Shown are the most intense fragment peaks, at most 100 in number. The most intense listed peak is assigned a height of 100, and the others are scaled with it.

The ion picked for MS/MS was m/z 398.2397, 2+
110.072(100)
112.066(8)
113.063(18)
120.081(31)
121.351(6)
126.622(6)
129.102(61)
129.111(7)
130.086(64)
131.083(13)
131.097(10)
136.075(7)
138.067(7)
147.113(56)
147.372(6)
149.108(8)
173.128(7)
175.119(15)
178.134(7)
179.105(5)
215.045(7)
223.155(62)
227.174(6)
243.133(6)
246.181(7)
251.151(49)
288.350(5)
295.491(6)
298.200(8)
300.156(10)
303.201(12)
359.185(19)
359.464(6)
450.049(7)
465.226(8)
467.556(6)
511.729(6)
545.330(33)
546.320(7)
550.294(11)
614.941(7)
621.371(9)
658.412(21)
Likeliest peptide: HIIEGVK, tentative; or HLELGVK, speculative
The fragments do not clearly separate these candidates.
Measured neutral mass: 794.465 Da
Fragment ions (top candidate):
  110.07 immonium H
  130.09 y1-NH3
  223.16 a2
  129.10 y1-H2O
  147.11 y1
  251.15 b2
  545.33 y5
  658.41 y6
  303.20 y3
  550.29 b5
  300.16 int IEG
  246.18 y2
  227.17 int II
  243.13 int IE

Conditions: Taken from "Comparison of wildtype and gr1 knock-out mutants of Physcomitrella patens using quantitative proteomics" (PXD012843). This one is from Physcomitrium patens. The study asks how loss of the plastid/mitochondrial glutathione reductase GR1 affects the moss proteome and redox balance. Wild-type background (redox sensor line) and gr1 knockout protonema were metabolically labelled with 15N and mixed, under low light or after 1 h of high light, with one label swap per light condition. Sample conditions: material: protonema; treatment: low light; mixed genotypes: wild type background (plastid roGFP2 sensor line) and gr1 knockout. Protease: trypsin. These are HCD spectra acquired on Q Exactive.